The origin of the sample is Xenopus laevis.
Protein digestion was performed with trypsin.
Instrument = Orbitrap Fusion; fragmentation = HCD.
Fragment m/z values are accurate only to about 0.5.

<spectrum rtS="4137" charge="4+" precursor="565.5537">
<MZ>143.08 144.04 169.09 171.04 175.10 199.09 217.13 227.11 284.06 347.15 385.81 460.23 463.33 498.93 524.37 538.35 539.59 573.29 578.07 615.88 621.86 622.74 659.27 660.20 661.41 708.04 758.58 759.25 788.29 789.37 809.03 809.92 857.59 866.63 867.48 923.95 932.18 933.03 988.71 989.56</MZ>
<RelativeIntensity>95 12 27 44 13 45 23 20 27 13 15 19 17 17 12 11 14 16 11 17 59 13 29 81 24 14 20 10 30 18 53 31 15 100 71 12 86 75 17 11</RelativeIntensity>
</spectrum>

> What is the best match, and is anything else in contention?
GLLLMDTTFRDAHQSLLATR
P(correct): 99%
Runners-up: n/a

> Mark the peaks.
- 866.63: y15 2+
- 143.08: a2
- 932.18: y16 2+
- 660.20: y6
- 621.86: y16 3+
- 809.03: y14 2+
- 199.09: b4 2+
- 171.04: b2
- 788.29: y7
- 284.06: b3
- 758.58: y13 2+
- 460.23: y4
- 789.37: y7 iso1
- 463.33: y8 2+
- 988.71: y17 2+
- 498.93: y9 2+
- 573.29: y5
- 539.59: y14 3+
- 708.04: y12 2+
- 175.10: y1
- 347.15: y3
- 578.07: y15 3+

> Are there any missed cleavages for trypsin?
Cleavage was missed after R10, for a total of 1.

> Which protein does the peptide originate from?
Pyruvate carboxylase (LOC108715122, A0A1L8GCZ4), residues 562 to 581 (shared; other genes: 1).

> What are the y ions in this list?
y1, y3, y4, y5, y6, y7, y8, y9, y12, y13, y14, y15, y16 and y17.

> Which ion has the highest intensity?
The ion y15 2+ accounts for m/z 866.63: the last 15 residues (DTTFRDAHQSLLATR), charge 2+.